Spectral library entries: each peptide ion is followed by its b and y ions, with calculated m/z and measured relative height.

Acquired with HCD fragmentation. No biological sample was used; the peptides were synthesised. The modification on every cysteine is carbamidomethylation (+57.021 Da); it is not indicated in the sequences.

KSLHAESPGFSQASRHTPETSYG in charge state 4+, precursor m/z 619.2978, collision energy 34
- "216.134","30" <b2+>
- "233.642","209" <b4++>
- "239.103","999" <y2+>
- "269.161","105" <b5++>
- "284.152","17" <b8+++>
- "326.135","74" <y3+>
- "329.218","82" <b3+>
- "333.682","254" <b6++>
- "377.198","270" <b7++>
- "425.725","48" <b8++>
- "427.182","40" <y4+>
- "454.235","151" <b9++>
- "466.277","366" <b4+>
- "527.769","167" <b10++>
- "528.602","19" <b15+++>
- "537.314","140" <b5+>
- "571.285","98" <b11++>
- "574.289","119" <b16+++>
- "607.971","214" <b17+++>
- "635.315","95" <b12++>
- "640.322","69" <b18+++>
- "653.278","163" <y6+>
- "666.357","116" <b6+>
- "670.833","43" <b13++>
- "683.336","289" <b19+++>
- "710.826","45" <y13++>
- "717.019","116" <b20+++>
- "746.030","68" <b21+++>
- "753.389","249" <b7+>
- "792.400","172" <b15++>
- "812.871","30" <y15++>
- "860.929","148" <b16++>
- "861.398","223" <y16++>
- "904.914","59" <y17++>
- "907.463","100" <b9+>
- "911.453","205" <b17++>
- "1024.501","34" <b19++>
- "1054.532","40" <b10+>

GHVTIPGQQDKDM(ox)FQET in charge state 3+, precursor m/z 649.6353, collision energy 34
- "120.066","394" <y1+>
- "195.088","999" <b2+>
- "249.108","61" <y2+>
- "294.156","554" <b3+>
- "303.174","36" <b6++>
- "331.685","17" <b7++>
- "395.204","481" <b4+>
- "395.714","8" <b8++>
- "508.288","409" <b5+>
- "579.243","8" <y9++>
- "605.341","6" <b6+>
- "638.818","65" <b12++>
- "662.362","42" <b7+>
- "712.335","65" <b13++>
- "785.870","9" <b14++>
- "790.421","29" <b8+>
- "827.375","9" <y14++>
- "1029.419","17" <y8+>
- "1033.506","10" <b10+>

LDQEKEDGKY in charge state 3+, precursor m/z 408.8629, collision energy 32
- "182.081","999" <y1+>
- "229.118","309" <b2+>
- "310.176","261" <y2+>
- "357.177","41" <b3+>
- "367.198","541" <y3+>
- "370.185","135" <y6++>
- "434.706","43" <y7++>
- "482.225","394" <y4+>
- "486.219","55" <b4+>
- "498.735","100" <y8++>
- "556.249","554" <y9++>
- "611.267","398" <y5+>
- "739.362","413" <y6+>
- "868.405","462" <y7+>
- "996.463","32" <y8+>

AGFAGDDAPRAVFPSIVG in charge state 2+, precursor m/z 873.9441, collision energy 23
- "175.108","190" <y2+>
- "276.134","201" <b3+>
- "288.192","74" <y3+>
- "347.171","152" <b4+>
- "375.224","7" <y4+>
- "404.193","57" <b5+>
- "472.277","969" <y5+>
- "473.279","101" <y9++>
- "515.241","43" <b11++>
- "519.220","89" <b6+>
- "564.775","142" <b12++>
- "619.345","384" <y6+>
- "634.247","88" <b7+>
- "638.309","377" <b13++>
- "672.351","13" <y13++>
- "686.836","194" <b14++>
- "705.284","161" <b8+>
- "718.413","10" <y7+>
- "730.352","566" <b15++>
- "736.381","9" <y15++>
- "786.894","511" <b16++>
- "809.915","6" <y16++>
- "836.428","484" <b17++>
- "945.552","11" <y9+>
- "958.438","23" <b10+>
- "1029.475","42" <b11+>
- "1042.604","208" <y10+>
- "1113.641","60" <y11+>
- "1128.543","519" <b12+>
- "1228.668","53" <y12+>
- "1275.612","999" <b13+>
- "1343.695","52" <y13+>
- "1400.717","117" <y14+>
- "1459.696","111" <b15+>
- "1471.754","26" <y15+>
- "1572.781","120" <b16+>

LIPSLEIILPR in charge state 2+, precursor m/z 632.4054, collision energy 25
- "175.119","1" <y1+>
- "227.175","41" <b2+>
- "272.172","20" <y2+>
- "324.228","1" <b3+>
- "385.256","24" <y3+>
- "411.260","2" <b4+>
- "427.279","2" <y7++>
- "498.340","30" <y4+>
- "519.321","999" <y9++>
- "524.344","4" <b5+>
- "575.863","8" <y10++>
- "611.424","25" <y5+>
- "653.387","15" <b6+>
- "740.466","31" <y6+>
- "766.471","12" <b7+>
- "853.551","23" <y7+>
- "879.555","6" <b8+>
- "940.583","21" <y8+>
- "992.639","2" <b9+>
- "1037.635","157" <y9+>

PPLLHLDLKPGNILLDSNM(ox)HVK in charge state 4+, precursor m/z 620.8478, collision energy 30
- "147.113","734" <y1+>
- "195.113","124" <b2+>
- "246.181","163" <y2+>
- "279.674","253" <b5++>
- "308.197","138" <b3+>
- "366.179","247" <y6++>
- "383.240","196" <y3+>
- "393.729","577" <b7++>
- "421.281","295" <b4+>
- "423.692","242" <y7++>
- "450.271","196" <b8++>
- "470.282","441" <b13+++>
- "480.234","152" <y8++>
- "507.977","150" <b14+++>
- "514.319","145" <b9++>
- "530.276","152" <y4+>
- "558.340","439" <b5+>
- "591.356","196" <b11++>
- "593.318","101" <y10++>
- "648.377","494" <b12++>
- "687.370","134" <y18+++>
- "704.919","829" <b13++>
- "727.377","343" <y13++>
- "731.350","523" <y6+>
- "761.461","271" <b14++>
- "786.451","527" <b7+>
- "846.377","811" <y7+>
- "899.535","302" <b8+>
- "959.461","999" <y8+>
- "1027.630","135" <b9+>
- "1072.546","190" <y9+>

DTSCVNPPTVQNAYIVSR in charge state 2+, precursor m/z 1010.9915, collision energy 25
- "175.119","15" <y1+>
- "217.082","6" <b2+>
- "262.151","85" <y2+>
- "361.219","82" <y3+>
- "464.145","73" <b4+>
- "474.303","60" <y4+>
- "563.213","135" <b5+>
- "624.341","24" <y11++>
- "637.367","47" <y5+>
- "672.867","976" <y12++>
- "677.256","239" <b6+>
- "708.404","26" <y6+>
- "729.889","136" <y13++>
- "774.309","43" <b7+>
- "779.423","21" <y14++>
- "822.447","51" <y7+>
- "859.438","22" <y15++>
- "902.954","26" <y16++>
- "950.505","137" <y8+>
- "972.409","19" <b9+>
- "1049.574","44" <y9+>
- "1071.478","50" <b10+>
- "1150.621","15" <y10+>
- "1199.536","7" <b11+>
- "1247.674","176" <y11+>
- "1344.727","999" <y12+>
- "1384.616","15" <b13+>
- "1458.770","281" <y13+>
- "1547.679","13" <b14+>
- "1557.838","26" <y14+>
- "1660.764","6" <b15+>
- "1759.832","5" <b16+>

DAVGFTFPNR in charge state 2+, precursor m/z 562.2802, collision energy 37
- "175.119","255" <y1+>
- "187.071","415" <b2+>
- "286.140","72" <b3+>
- "289.162","14" <y2+>
- "343.161","48" <b4+>
- "386.215","291" <y3+>
- "490.230","5" <b5+>
- "533.283","252" <y4+>
- "634.331","455" <y5+>
- "781.399","205" <y6+>
- "838.421","999" <y7+>
- "937.489","87" <y8+>

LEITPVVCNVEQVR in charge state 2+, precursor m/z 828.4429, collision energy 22
- "175.119","52" <y1+>
- "243.134","250" <b2+>
- "274.187","27" <y2+>
- "356.218","179" <b3+>
- "402.246","33" <y3+>
- "457.266","480" <b4+>
- "531.289","62" <y4+>
- "551.787","4" <y9++>
- "554.318","18" <b5+>
- "600.314","797" <y10++>
- "630.357","16" <y5+>
- "650.838","370" <y11++>
- "653.387","65" <b6+>
- "707.380","157" <y12++>
- "744.400","54" <y6+>
- "752.455","89" <b7+>
- "771.901","18" <y13++>
- "904.431","229" <y7+>
- "912.486","21" <b8+>
- "1003.499","166" <y8+>
- "1026.529","7" <b9+>
- "1102.567","43" <y9+>
- "1125.597","27" <b10+>
- "1199.620","999" <y10+>
- "1254.640","15" <b11+>
- "1300.668","174" <y11+>
- "1382.698","14" <b12+>
- "1413.752","44" <y12+>
- "1481.767","34" <b13+>

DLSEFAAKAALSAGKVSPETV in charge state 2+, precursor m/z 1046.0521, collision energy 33
- "118.086","64" <y1+>
- "219.134","226" <y2+>
- "229.118","468" <b2+>
- "316.150","291" <b3+>
- "445.229","999" <y4+>
- "532.261","574" <y5+>
- "592.261","258" <b5+>
- "631.330","73" <y6+>
- "663.298","484" <b6+>
- "679.388","114" <y14++>
- "714.906","49" <y15++>
- "734.336","302" <b7+>
- "759.425","136" <y7+>
- "780.425","191" <b16++>
- "816.446","361" <y8+>
- "823.941","287" <b17++>
- "823.959","287" <y17++>
- "862.430","62" <b8+>
- "872.467","63" <b18++>
- "887.483","190" <y9+>
- "888.481","86" <y18++>
- "933.468","526" <b9+>
- "936.989","69" <b19++>
- "974.515","415" <y10+>
- "987.513","107" <b20++>
- "988.539","70" <y20++>
- "1004.505","353" <b10+>
- "1087.599","246" <y11+>
- "1117.589","184" <b11+>
- "1158.636","274" <y12+>
- "1229.674","383" <y13+>
- "1332.679","78" <b14+>
- "1357.769","163" <y14+>
- "1428.806","121" <y15+>
- "1460.774","89" <b15+>

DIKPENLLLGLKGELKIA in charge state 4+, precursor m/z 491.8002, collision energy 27
- "203.139","101" <y2+>
- "229.118","55" <b2+>
- "331.234","17" <y3+>
- "347.894","57" <y10+++>
- "349.179","45" <b6++>
- "357.213","9" <b3+>
- "379.742","26" <y7++>
- "385.588","28" <y11+++>
- "405.721","76" <b7++>
- "436.284","31" <y8++>
- "444.318","14" <y4+>
- "462.263","20" <b8++>
- "464.795","430" <y9++>
- "521.337","999" <y10++>
- "536.663","28" <y15+++>
- "573.361","14" <y5+>
- "577.879","349" <y11++>
- "579.361","264" <y16+++>
- "583.309","45" <b5+>
- "630.382","40" <y6+>
- "634.421","37" <y12++>
- "691.443","10" <y13++>
- "696.417","14" <b13++>
- "697.352","295" <b6+>
- "758.477","25" <y7+>
- "804.490","19" <y15++>
- "810.436","306" <b7+>
- "923.520","41" <b8+>
- "928.583","8" <y9+>

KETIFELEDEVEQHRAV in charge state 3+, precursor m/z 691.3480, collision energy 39
- "118.086","83" <y1+>
- "189.123","28" <y2+>
- "241.645","71" <y4++>
- "258.145","291" <b2+>
- "305.675","12" <y5++>
- "310.176","14" <b5++>
- "345.224","444" <y3+>
- "359.193","138" <b3+>
- "370.196","56" <y6++>
- "419.730","68" <y7++>
- "472.277","194" <b4+>
- "482.283","675" <y4+>
- "484.251","19" <y8++>
- "541.765","29" <y9++>
- "606.286","48" <y10++>
- "610.342","711" <y5+>
- "619.345","130" <b5+>
- "662.828","39" <y11++>
- "727.350","16" <y12++>
- "739.385","999" <y6+>
- "748.388","303" <b6+>
- "800.884","28" <y13++>
- "838.453","461" <y7+>
- "861.472","133" <b7+>
- "967.496","307" <y8+>
- "990.514","53" <b8+>
- "1082.522","367" <y9+>
- "1105.541","88" <b9+>
- "1211.565","254" <y10+>
- "1234.584","46" <b10+>
- "1324.649","117" <y11+>
- "1453.692","16" <y12+>

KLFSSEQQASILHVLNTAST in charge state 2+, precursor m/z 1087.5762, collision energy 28
- "207.098","61" <y2+>
- "242.186","89" <b2+>
- "379.182","50" <y4+>
- "389.255","208" <b3+>
- "476.287","115" <b4+>
- "493.225","138" <y5+>
- "563.319","66" <b5+>
- "606.309","218" <y6+>
- "692.361","194" <b6+>
- "705.378","117" <y7+>
- "735.391","838" <b13++>
- "784.925","870" <b14++>
- "820.420","206" <b7+>
- "841.467","723" <b15++>
- "842.437","475" <y8+>
- "898.489","874" <b16++>
- "948.479","258" <b8+>
- "949.013","719" <b17++>
- "955.521","304" <y9+>
- "984.531","999" <b18++>
- "1019.516","557" <b9+>
- "1023.529","65" <y19++>
- "1028.047","846" <b19++>
- "1068.605","97" <y10+>
- "1106.548","136" <b10+>
- "1155.637","219" <y11+>
- "1219.632","230" <b11+>
- "1226.674","163" <y12+>
- "1332.716","279" <b12+>
- "1354.733","79" <y13+>
- "1469.775","80" <b13+>
- "1482.791","69" <y14+>
- "1568.843","69" <b14+>